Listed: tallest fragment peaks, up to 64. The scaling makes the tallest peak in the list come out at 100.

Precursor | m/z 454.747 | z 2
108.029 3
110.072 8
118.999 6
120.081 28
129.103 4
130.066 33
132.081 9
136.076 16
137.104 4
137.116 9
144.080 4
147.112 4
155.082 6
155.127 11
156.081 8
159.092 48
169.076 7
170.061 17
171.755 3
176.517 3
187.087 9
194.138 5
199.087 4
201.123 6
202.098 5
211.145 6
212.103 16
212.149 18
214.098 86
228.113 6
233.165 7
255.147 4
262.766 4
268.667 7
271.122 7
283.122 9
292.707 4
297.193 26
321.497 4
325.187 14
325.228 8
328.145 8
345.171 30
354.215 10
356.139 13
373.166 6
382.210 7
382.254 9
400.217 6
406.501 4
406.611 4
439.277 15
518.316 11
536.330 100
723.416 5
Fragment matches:
* 155.13 = y1 +K(+8)
* 212.15 = y2 +G
* 382.25 = y4 +GL
* 439.28 = y5 +G
* 536.33 = y6 +P
* 268.67 = y6²⁺
* 373.17 = b2 +WW
* 137.12 = y1-H2O
* 194.14 = y2-H2O
* 345.17 = a2
* 212.10 = internal-PGG
* 325.19 = internal-PGGL
* 382.21 = internal-PGGLG
* 159.09 = imm(W)
Peptide: WWPGGLGK(+8) - confident, 99%
Elemental formula: C39[13C]6H61N9[15N]2O9
Theoretical neutral mass: 907.4796 Da
Matched intensity: 41%
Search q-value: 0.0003
Protein: Peroxisomal acyl-coenzyme A oxidase 1 (ACOX1, Q15067)
Observed mass: 907.479 Da
Residues the ladder does not order: G5-L6

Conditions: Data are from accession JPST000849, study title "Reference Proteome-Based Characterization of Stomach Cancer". Source species: Homo sapiens. The sample: strain: SNU-1; material: cells; health: stomach cancer; fraction: fraction 7. Protein digestion was performed with trypsin. MS instrument: Q Exactive | fragmentation: HCD.